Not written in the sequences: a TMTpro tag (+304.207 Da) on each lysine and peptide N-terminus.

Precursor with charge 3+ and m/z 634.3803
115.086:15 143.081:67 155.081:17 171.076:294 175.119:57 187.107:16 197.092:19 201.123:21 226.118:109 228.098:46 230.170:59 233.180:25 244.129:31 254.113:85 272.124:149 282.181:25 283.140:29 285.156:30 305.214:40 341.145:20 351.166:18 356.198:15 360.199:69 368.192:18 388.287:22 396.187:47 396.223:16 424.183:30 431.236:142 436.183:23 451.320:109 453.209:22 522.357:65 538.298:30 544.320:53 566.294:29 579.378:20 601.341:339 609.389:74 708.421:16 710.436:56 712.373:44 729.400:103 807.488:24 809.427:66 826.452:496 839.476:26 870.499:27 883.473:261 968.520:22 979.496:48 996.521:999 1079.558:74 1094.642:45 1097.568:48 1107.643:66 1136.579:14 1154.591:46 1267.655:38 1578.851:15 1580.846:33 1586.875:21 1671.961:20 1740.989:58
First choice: QKNDVEGAK
Match probability: 0.90
Modifications: only the fixed ones | Chemical formula: C64[13C]21H144N16[15N]6O25 | Monoisotopic mass: 1900.1200 Da | Mass error: -0.5 ppm | Bonds covered: 5 of 8 | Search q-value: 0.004 | From protein: Coiled-coil and C2 domain-containing protein 1A (Cc2d1a, Q8K1A6) | Residues: 506-514 | Taxon: Mus musculus | Neutral mass: 1900.119 Da | Order taken from the database: Q1-D4
What each peak is:
m/z 451.32: y(1)
m/z 522.36: y(2)
m/z 1094.64: b(4)
m/z 305.21: cleaved tag
m/z 807.49: y(5)
m/z 579.38: y(3)
m/z 708.42: y(4)

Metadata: Sample source (organism): Mus musculus. The sample: strain: C57BL/6J; genotype: wild type; mixed in run: ages 6, 15, 24 and 30 months. The protease here was trypsin. Which instrument? Orbitrap Fusion Lumos.